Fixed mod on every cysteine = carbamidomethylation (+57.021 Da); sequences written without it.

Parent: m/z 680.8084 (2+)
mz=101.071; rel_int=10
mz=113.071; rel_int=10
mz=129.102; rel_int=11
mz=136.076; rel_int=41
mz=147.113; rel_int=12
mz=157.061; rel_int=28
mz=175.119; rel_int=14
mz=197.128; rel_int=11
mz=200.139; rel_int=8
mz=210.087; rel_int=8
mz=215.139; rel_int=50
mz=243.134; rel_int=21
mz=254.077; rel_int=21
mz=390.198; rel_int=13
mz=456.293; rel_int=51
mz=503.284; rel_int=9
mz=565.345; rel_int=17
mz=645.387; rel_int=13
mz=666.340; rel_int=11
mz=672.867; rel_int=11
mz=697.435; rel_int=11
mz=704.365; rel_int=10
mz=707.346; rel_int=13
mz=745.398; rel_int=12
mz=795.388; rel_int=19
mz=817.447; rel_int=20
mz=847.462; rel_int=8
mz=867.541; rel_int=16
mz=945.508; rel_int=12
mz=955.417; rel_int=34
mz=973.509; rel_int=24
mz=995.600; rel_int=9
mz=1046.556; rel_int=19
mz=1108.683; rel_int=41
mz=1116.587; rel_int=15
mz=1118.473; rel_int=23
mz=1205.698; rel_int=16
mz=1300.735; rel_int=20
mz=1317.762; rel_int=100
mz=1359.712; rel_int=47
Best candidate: ELYCEYLNEK - secure, 99%
Modifications: only the fixed ones
Molecular formula: C60H89N13O21S
Precursor mass error: +0.4 ppm
Backbone bonds with an ion: 7 of 9
Measured neutral mass: 1359.602 Da
Marked peaks: 129.102 (y1-H2O+), 136.076 (Imm-Y), 147.113 (y1+), 215.139 (a2+), 243.134 (b2+), 390.198 (y3+), 503.284 (y4+), 666.340 (y5+), 795.388 (y6+), 955.417 (y7+), 1118.473 (y8+)

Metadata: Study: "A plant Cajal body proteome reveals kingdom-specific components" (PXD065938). Organism: Nicotiana benthamiana. Sample details: material: leaf nuclear fractions and isolated Cajal bodies; extract: fluorescence-activated sorted nuclei and particles, crosslink reversed; method: label-free, Orbitrap Exploris 480, top20 HCD; pooled peak list. Proteolytic enzyme: trypsin. Fragment m/z values are singly charged equivalents where a charge could be assigned, and as recorded otherwise.